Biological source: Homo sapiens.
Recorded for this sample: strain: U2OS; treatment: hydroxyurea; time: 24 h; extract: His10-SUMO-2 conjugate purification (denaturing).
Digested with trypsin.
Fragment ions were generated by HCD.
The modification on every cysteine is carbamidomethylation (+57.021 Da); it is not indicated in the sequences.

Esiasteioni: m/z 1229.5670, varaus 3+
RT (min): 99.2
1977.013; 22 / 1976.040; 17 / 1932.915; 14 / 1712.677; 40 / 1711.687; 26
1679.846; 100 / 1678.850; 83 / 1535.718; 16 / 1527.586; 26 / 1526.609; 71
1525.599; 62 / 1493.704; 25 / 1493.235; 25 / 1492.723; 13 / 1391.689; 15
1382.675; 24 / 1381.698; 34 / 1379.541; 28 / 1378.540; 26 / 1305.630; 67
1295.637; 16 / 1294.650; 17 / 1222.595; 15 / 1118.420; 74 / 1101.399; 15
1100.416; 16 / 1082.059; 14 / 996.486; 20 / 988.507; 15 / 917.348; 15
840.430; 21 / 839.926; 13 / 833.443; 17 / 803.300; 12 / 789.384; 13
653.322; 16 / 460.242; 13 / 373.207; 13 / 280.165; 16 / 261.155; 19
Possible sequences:
#1 (ac)-MEESHFNSNPYFWPSIPTVSGQIENTMFINK (confidence 0.90)
Modifications: acetylation on the N-terminus | Backbone bonds with an ion: 11 of 30 | Protein: Zinc finger protein 384 (ZNF384, Q8TF68) | Residues: 1-31 | Taxon: Homo sapiens | Precursor neutral mass: 3685.679 Da
Peak labels: 261.155 y2; 803.300 b6; 839.926 y15²⁺; 840.430 y15²⁺ isotope; 917.348 b7; 988.507 y18²⁺; 996.486 y8; 1100.416 b9-H2O; 1101.399 b9-NH3; 1118.420 b9; 1294.650 y11; 1378.540 b11; 1379.541 b11 isotope; 1381.698 y12; 1525.599 b12; 1526.609 b12 isotope; 1678.850 y15; 1679.846 y15 isotope; 1711.687 b13; 1712.677 b13 isotope; 1976.040 y18